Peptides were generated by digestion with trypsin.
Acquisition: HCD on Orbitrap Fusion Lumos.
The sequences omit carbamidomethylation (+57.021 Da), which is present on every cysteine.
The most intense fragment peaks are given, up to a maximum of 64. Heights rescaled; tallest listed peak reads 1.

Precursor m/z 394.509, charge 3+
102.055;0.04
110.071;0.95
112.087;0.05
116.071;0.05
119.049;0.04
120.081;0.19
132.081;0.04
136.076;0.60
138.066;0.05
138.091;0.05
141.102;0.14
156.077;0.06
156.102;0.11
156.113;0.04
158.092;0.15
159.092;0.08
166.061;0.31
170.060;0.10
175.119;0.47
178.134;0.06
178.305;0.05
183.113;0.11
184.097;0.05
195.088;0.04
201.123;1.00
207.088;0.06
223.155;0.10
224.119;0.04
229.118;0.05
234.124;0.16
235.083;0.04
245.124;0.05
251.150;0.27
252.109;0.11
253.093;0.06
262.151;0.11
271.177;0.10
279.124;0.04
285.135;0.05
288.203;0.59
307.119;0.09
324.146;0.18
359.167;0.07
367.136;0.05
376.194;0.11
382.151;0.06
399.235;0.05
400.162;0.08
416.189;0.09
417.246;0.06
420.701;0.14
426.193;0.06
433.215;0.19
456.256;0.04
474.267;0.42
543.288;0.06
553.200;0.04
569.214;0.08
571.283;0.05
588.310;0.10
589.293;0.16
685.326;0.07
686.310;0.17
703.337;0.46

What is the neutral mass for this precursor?
From (m/z − 1.00728) × 3 we get 1180.505 Da.

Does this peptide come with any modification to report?
The answer is no.

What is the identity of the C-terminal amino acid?
R (arginine).

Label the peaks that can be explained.
110.071 imm(H), 136.076 imm(Y), 175.119 y1, 120.081 imm(F), 433.215 y4, 324.146 b2, 158.092 y1-NH3, 262.151 y2, 376.194 y3, 416.189 y4-NH3, 400.162 internal HFD, 159.092 imm(W), 359.167 y3-NH3, 112.087 imm(R-NH3), 245.124 y2-NH3

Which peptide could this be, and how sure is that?
1. WHFDYGNSR (99%)